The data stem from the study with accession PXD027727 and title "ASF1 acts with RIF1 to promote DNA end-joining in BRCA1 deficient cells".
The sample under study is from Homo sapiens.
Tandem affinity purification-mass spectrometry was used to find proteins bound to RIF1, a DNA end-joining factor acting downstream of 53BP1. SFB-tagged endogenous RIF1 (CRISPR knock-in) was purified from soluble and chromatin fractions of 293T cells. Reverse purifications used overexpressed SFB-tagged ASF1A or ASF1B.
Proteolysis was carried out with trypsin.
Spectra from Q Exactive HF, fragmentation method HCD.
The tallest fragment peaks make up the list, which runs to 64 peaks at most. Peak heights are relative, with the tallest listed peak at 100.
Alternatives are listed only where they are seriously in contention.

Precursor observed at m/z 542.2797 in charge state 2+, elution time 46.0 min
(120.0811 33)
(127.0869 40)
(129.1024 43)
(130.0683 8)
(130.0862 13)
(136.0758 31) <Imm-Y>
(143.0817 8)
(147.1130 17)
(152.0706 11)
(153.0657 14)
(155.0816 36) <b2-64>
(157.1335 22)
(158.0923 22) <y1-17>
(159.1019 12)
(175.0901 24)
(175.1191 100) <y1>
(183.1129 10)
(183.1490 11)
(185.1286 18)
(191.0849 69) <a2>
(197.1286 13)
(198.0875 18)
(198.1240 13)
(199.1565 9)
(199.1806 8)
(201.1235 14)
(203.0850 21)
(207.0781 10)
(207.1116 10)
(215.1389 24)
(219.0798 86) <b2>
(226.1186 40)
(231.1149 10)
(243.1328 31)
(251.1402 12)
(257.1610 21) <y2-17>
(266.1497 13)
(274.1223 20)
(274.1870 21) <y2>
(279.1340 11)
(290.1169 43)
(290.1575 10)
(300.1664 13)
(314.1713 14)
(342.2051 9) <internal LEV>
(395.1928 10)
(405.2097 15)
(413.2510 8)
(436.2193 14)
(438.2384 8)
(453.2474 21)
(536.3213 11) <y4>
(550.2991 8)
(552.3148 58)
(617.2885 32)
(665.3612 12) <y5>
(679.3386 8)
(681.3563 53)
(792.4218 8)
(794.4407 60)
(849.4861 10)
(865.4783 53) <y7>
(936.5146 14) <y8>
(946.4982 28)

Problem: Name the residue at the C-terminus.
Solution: R, that is, arginine.

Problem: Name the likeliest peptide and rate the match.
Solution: M[+15.9949]ASLEVYVR
Assignment confidence: 99%

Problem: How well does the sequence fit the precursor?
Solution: We calculate m/z 542.2788, so the error is +1.7 ppm.